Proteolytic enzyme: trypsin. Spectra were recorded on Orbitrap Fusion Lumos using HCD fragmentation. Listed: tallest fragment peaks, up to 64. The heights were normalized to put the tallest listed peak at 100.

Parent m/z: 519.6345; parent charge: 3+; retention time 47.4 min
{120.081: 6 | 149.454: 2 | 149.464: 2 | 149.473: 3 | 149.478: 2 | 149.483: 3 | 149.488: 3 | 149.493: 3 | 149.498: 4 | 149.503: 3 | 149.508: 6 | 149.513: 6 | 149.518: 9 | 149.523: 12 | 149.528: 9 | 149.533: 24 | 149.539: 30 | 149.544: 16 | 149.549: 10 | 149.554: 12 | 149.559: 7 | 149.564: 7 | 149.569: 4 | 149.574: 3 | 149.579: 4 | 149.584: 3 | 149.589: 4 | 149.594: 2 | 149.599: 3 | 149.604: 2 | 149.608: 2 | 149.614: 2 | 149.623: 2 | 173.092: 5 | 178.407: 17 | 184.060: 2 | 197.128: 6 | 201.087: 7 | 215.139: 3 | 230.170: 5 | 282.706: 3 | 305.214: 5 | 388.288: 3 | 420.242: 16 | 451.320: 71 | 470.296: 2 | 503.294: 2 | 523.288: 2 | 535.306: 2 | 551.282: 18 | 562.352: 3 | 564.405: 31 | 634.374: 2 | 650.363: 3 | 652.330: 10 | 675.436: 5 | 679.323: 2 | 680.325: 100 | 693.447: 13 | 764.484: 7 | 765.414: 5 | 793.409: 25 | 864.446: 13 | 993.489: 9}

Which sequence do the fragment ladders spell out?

A neutral mass of 1555.882 Da follows from the precursor at m/z 519.6345 with charge 3+.

y series, read from the C-terminus, beginning at water plus a proton (19.018):
y1 451.320: +432.302 = K(+304.21)
y2 564.405: +113.085 = L/I
y3 693.447: +129.042 = E
y4 764.484: +71.037 = A
How far from the last y ion to MH+? 792.40 = an open gap

b series, read from the N-terminus, starting from a proton (1.007):
b1 420.242: +419.235 = D with the terminal +304.21
b2 551.282: +131.040 = M
b3 680.325: +129.043 = E
b4 793.409: +113.084 = L/I
b5 864.446: +71.037 = A
b6 993.489: +129.043 = E
Interval from the last b ion to the full peptide (MH+ less H2O): 545.39 = tentatively K(+304.21) + L/I, order unknown

[TMTpro]-DMEIAELK[TMTpro] matches; calculated mass 1555.878 Da. The mass differences alone cannot distinguish L from I.

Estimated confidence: very strong, 99%
Peak labels:
ion	m/z
y1	451.320
y2	564.405
y2++	282.706
y3	693.447
y4	764.484
b1	420.242
b2	551.282
b3	680.325
b4	793.409
b5	864.446
b6	993.489
y3-H2O	675.436
a2	523.288
a3	652.330
a4	765.414
int(AE-CO)	173.092
int(AE)	201.087
cleaved tag	305.214